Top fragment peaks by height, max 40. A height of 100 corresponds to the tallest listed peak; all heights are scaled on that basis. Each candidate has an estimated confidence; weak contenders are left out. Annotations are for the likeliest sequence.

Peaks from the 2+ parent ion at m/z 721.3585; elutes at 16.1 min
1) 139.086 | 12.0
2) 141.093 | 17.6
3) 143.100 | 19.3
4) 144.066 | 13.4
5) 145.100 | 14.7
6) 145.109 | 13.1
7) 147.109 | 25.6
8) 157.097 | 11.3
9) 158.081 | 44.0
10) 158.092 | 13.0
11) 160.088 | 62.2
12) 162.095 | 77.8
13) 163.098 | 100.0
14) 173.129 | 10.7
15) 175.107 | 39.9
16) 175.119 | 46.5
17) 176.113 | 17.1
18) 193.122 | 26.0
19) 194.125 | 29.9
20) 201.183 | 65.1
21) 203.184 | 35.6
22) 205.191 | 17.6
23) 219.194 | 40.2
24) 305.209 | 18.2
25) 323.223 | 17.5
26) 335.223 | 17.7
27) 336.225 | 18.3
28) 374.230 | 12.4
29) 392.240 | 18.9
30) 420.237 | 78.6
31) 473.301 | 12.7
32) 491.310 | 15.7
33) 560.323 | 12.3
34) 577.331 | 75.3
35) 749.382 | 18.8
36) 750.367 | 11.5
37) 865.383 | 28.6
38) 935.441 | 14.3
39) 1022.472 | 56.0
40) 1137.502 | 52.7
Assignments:
mz,ion
158.092,y1-NH3+
175.119,y1+
392.240,a1+
420.237,b1+
577.331,y5+
749.382,y7+
865.383,b6+
935.441,y9+
1022.472,y10+
Candidates:
* [+304.2054]-DSGEGDTTSLR (prob. 99%)
Mods: an iTRAQ 8-plex tag on the N-terminus
Elemental formula: C50[13C]7H96N17[15N]O25
Error: +1.8 ppm
Protein: Ankyrin-1 (ANK1, P16157)
Location: 1161-1171

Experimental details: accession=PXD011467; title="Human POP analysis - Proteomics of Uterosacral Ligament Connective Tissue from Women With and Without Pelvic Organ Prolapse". The origin of the sample is Homo sapiens. The sample: material: uterosacral ligament connective tissue. Proteolytic enzyme: trypsin. The instrument was Q Exactive.